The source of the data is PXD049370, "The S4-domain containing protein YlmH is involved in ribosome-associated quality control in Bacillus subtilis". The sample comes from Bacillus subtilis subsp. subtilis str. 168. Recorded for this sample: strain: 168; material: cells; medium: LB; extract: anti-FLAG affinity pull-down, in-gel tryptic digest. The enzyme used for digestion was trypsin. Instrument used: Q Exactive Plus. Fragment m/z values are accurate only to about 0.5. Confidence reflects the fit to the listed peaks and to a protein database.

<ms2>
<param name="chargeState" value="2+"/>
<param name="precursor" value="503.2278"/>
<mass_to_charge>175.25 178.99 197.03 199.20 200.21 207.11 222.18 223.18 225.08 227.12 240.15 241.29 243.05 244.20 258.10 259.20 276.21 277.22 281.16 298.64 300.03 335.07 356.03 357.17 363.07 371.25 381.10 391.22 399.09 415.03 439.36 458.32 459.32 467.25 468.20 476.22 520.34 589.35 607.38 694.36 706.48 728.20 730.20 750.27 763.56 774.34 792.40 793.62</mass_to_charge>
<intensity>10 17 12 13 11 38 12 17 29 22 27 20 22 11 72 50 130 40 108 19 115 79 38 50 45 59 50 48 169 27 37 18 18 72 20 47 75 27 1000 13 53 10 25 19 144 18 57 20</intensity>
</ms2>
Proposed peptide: [Acetyl]-EAGVSEDTR, good
Chemical formula: C39H64N12O19 | Calculated mass: 1004.4411 Da | Precursor mass error: -0.0 ppm | Intensity explained: 64% | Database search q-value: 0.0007
Ion assignments:
m/z 607.38: y_5
m/z 399.09: b_4
m/z 763.56: y_7
m/z 276.21: y_2
m/z 300.03: b_3
m/z 520.34: y_4
m/z 371.25: a_4
m/z 706.48: y_6
m/z 381.10: b_4-H2O
m/z 391.22: y_3
m/z 225.08: b_2-H2O
m/z 589.35: y_5-H2O
m/z 730.20: b_7
m/z 243.05: b_2